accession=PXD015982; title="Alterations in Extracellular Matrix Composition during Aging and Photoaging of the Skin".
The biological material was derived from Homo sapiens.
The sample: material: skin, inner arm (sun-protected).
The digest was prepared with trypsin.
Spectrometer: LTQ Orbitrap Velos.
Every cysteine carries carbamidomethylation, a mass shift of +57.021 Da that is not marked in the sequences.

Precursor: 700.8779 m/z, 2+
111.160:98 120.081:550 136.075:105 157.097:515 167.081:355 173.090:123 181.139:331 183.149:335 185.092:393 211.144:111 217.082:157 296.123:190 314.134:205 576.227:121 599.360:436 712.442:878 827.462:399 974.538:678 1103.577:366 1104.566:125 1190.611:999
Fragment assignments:
- 120.08: immonium F
- 157.10: int. PS-CO
- 167.08: int. PS-H2O
- 181.14: y1
- 183.15: a2
- 185.09: int. PS
- 211.14: b2
- 217.08: int. SE
- 296.12: int. PSE-H2O
- 314.13: int. PSE
- 576.23: int. PSEFD
- 599.36: y5
- 712.44: y6
- 827.46: y7
- 974.54: y8
- 1103.58: y9
- 1190.61: y10
Putative peptide: LPSEFDLSAFLR[Label:13C(6)]
Estimated confidence: 0.99
Modifications: a heavy SILAC label on R12
Calculated mass: 1399.7443 Da
Precursor mass error: -2.2 ppm
Share of listed intensity explained: 94%
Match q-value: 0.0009
Protein match: Beta-galactosidase (lacZ, P00722)
Position in protein: 168-179
Observed mass: 1399.741 Da
Residues whose order the peaks leave open: L1-P2, S8-L11